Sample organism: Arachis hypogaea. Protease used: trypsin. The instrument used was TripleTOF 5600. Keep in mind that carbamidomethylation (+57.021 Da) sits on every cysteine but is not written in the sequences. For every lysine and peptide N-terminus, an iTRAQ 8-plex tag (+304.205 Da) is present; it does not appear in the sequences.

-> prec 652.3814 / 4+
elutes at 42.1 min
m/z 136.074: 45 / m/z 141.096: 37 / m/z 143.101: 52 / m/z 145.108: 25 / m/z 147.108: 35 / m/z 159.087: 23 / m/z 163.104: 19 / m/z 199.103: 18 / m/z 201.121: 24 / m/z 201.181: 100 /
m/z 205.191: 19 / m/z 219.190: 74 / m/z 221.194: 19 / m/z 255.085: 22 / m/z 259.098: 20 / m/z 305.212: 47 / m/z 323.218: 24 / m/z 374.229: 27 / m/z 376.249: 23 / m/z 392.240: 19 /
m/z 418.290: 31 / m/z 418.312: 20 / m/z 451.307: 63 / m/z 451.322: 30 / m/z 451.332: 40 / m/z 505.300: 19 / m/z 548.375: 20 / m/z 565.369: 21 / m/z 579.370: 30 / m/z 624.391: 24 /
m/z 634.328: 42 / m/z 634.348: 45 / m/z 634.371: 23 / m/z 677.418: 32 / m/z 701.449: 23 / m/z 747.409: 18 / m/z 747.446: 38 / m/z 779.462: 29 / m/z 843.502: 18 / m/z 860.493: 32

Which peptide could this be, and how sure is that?
AEELLAQFAGKYPEK [confident]

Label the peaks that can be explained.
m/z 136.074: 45 Imm-Y / m/z 141.096: 37 none / m/z 143.101: 52 none / m/z 145.108: 25 none / m/z 147.108: 35 none / m/z 159.087: 23 none / m/z 163.104: 19 none / m/z 199.103: 18 none / m/z 201.121: 24 none / m/z 201.181: 100 none /
m/z 205.191: 19 none / m/z 219.190: 74 none / m/z 221.194: 19 none / m/z 255.085: 22 none / m/z 259.098: 20 none / m/z 305.212: 47 tag ion / m/z 323.218: 24 none / m/z 374.229: 27 none / m/z 376.249: 23 b1 / m/z 392.240: 19 none /
m/z 418.290: 31 none / m/z 418.312: 20 none / m/z 451.307: 63 none / m/z 451.322: 30 y1 / m/z 451.332: 40 none / m/z 505.300: 19 b2 / m/z 548.375: 20 none / m/z 565.369: 21 none / m/z 579.370: 30 none / m/z 624.391: 24 none /
m/z 634.328: 42 b3 / m/z 634.348: 45 none / m/z 634.371: 23 none / m/z 677.418: 32 y3 / m/z 701.449: 23 none / m/z 747.409: 18 b4 / m/z 747.446: 38 none / m/z 779.462: 29 none / m/z 843.502: 18 none / m/z 860.493: 32 b5

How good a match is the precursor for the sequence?
The computed m/z is 652.3794; the error is therefore +3.1 ppm.

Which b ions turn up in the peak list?
b1, b2, b3, b4 and b5.